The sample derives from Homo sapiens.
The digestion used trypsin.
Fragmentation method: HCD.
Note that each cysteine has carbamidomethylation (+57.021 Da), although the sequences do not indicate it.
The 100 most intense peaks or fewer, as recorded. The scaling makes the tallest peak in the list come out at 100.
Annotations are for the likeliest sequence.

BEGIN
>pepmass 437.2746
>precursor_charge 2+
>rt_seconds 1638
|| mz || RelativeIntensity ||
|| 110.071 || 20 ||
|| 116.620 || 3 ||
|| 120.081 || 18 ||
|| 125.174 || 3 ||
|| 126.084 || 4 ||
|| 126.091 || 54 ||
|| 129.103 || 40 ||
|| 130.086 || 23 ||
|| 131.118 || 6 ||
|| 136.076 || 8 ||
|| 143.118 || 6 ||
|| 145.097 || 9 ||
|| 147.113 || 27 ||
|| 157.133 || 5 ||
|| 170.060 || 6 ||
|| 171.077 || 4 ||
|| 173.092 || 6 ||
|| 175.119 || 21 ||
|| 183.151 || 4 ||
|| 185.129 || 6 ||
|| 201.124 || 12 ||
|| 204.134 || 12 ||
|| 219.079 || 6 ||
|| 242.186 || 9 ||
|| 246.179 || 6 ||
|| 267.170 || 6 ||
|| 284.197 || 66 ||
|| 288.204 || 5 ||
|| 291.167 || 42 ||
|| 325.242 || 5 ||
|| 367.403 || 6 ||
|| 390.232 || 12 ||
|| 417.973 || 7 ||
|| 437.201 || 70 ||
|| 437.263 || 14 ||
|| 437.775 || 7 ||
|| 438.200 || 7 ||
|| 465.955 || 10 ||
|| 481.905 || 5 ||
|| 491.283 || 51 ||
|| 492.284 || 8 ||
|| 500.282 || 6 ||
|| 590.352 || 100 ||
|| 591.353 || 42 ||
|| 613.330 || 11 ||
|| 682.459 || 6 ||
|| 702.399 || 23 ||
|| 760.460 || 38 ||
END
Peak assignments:
mz,ion
147.11,y1
204.13,y2
291.17,y3
390.23,y4
491.28,y5
590.35,y6
284.20,b2
129.10,y1-H2O
130.09,y1-NH3
267.17,b2-NH3
201.12,int VT
492.28,y5 13C
591.35,y6 13C
Proposed peptides:
* [+42.0106]-LKVTVSGK, probability 95%
* LK[+42.0106]VTVSGK, probability 5%
PTMs: acetylation on the N-terminus
Chemical formula: C39H72N10O12
Calculated mass: 872.5331 Da
Bond coverage: 6 of 7
Taxon: Homo sapiens
Precursor neutral mass: 872.535 Da